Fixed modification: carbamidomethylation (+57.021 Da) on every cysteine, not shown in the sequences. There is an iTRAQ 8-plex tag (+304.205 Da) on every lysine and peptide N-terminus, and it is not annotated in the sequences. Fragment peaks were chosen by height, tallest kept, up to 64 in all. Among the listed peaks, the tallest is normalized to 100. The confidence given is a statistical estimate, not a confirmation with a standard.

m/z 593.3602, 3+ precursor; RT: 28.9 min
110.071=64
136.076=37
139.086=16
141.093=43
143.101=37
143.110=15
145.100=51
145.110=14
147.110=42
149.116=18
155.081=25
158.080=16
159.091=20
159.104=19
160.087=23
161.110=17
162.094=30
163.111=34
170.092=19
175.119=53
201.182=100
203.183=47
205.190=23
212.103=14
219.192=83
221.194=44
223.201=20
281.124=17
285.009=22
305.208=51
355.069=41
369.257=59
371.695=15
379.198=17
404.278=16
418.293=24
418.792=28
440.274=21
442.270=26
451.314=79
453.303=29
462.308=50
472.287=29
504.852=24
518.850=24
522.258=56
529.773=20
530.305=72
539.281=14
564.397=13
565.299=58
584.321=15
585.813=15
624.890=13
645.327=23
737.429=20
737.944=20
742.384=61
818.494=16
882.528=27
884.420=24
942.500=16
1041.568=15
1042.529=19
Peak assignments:
y1: 175.119
y5: 530.305
y6: 645.327
y7: 742.384
y7²⁺: 371.695
y9: 942.500
y10: 1041.568
b1²⁺: 369.257
b2²⁺: 418.792
b3²⁺: 462.308
b4²⁺: 518.850
b6²⁺: 624.890
b3-H2O²⁺: 453.303
First choice: KVSLPN[+0.9840]GAQVR - firm, 99%
Bonds covered: 7 of 10; Protein: Lamin-B receptor of TUDOR domain-containing protein (C7M84_001898, A0A3R7QHT8); Species: Penaeus vannamei; Precursor neutral mass: 1777.059 Da

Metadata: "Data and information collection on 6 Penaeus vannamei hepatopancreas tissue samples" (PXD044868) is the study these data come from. Organism(s): Penaeus vannamei. Conditions of this sample: material: hepatopancreas; treatment: white spot syndrome virus infection; time: 12 h post infection. The digestion used trypsin. MS used: Q Exactive HF.